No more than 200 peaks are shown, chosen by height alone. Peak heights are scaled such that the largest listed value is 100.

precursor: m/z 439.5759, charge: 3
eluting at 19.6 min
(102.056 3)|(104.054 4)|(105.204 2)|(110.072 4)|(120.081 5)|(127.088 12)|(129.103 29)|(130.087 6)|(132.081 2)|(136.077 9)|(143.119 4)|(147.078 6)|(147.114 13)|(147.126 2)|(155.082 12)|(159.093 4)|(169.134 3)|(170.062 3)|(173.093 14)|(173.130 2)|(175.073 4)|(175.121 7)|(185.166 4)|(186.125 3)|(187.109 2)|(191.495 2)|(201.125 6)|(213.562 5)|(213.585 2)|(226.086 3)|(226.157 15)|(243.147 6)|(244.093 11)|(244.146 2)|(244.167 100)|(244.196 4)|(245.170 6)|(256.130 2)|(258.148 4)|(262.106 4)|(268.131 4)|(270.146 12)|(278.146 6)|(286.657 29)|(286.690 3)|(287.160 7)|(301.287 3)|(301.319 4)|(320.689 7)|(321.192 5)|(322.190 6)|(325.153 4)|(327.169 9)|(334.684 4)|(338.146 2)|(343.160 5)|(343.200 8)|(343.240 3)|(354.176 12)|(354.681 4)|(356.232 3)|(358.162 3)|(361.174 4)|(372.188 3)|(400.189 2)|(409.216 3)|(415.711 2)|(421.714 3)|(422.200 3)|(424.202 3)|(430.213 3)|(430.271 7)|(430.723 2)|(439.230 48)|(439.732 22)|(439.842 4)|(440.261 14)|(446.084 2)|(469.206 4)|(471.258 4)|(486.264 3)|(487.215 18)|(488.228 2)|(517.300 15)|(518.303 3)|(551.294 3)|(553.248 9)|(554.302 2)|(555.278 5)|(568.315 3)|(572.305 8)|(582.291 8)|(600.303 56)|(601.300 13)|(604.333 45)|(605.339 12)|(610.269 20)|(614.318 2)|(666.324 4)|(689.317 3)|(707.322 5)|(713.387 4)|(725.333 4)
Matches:
* GGKEDLLSSSVPK: near certain, 99%
PTMs: none | Mass error: +5.7 ppm | Explained intensity: 50% | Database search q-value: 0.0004 | From protein: Fibronectin type III domain-containing protein 1 (FNDC1, Q4ZHG4) | Location: 1190-1202
Fragment matches: E immonium = 102.056, y1-18 = 129.103, y1-17 = 130.087, internal-SS-28 = 147.078, y1 = 147.114, internal-LS-28 = 173.130, internal-SS = 175.073, internal-GK = 186.125, internal-SV = 187.109, internal-LS = 201.125, y2-18 = 226.157, b3 = 243.147, internal-SSS-18 = 244.093, y2 = 244.167, y2 isotope = 245.170, internal-KE = 258.148, internal-SSS = 262.106, y3 = 343.240, b4-18 = 354.176, internal-EDL = 358.162, internal-SSSV = 361.174, b4 = 372.188, y4 = 430.271, b5-18 = 469.206, b5 = 487.215, y5 = 517.300, y5 isotope = 518.303, a6 = 572.305, b6-18 = 582.291, b6 = 600.303, y6 = 604.333, y6 isotope = 605.339, b7 = 713.387

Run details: Sample source (organism): Homo sapiens. Experimental condition: material: explant culture medium; clinical group: normal (Collins grade 0-1); treatment: mechanical injury + TNF-alpha/IL-6/sIL-6R; dose: 60% strain impact; 25 ng/mL TNF-alpha + 50 ng/mL IL-6 + 250 ng/mL sIL-6R; time: pooled medium days 3-21; medium: low-glucose phenol red-free DMEM. Cleaved with trypsin. How were the spectra acquired? On Q Exactive HF-X, using HCD.